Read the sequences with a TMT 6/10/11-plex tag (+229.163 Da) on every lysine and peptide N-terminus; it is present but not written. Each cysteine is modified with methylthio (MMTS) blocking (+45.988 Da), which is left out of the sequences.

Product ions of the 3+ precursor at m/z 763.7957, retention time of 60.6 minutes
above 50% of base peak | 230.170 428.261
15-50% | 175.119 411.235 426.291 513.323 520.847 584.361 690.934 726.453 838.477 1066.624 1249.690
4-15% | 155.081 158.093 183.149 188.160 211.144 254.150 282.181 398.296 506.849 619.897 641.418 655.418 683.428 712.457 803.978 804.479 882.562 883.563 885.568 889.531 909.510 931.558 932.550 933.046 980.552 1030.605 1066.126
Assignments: 175.119 is y1, 428.261 is y4, 838.477 is y8, 909.510 is y9, 980.552 is y10, 1249.690 is y13, 803.978 is y14^2, 932.550 is y17^2, 426.291 is b2, 513.323 is b3, 584.361 is b4, 683.428 is b5, 520.847 is b6^2, 619.897 is b8^2, 655.418 is b9^2, 690.934 is b10^2, 726.453 is b11^2, 931.558 is b15^2, 158.093 is y1-17, 411.235 is y4-17, 398.296 is a2, 155.081 is int(PG), 183.149 is int(PL-28), 211.144 is int(PL), 254.150 is int(PGV), 282.181 is int(APL), 230.170 is tag ion, 804.479 is y14^2+i, 933.046 is y17^2+i
Possible identities:
1) PVSAVKPTAAAPLAEPGVR (prob. 99%)
PTMs: only the fixed ones | Chemical formula: C98[13C]8H179N25[15N]2O28 | Calculated monoisotopic mass: 2288.3622 Da | Matched intensity: 85% | Protein match: Dihydrolipoyllysine-residue succinyltransferase component of 2-oxoglutarate dehydrogenase complex, mitochondrial (DLST, G1T9T5) | Position in protein: 275-293 | Taxon: Oryctolagus cuniculus

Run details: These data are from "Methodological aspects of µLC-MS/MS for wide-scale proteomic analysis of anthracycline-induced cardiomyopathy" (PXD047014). Species of origin: Oryctolagus cuniculus. Sample conditions: strain: New Zealand White; material: left ventricular myocardium; tmt channels: daunorubicin-treated and saline control, 3 animals each. Enzyme used for proteolysis: trypsin. Acquired on Q Exactive with HCD.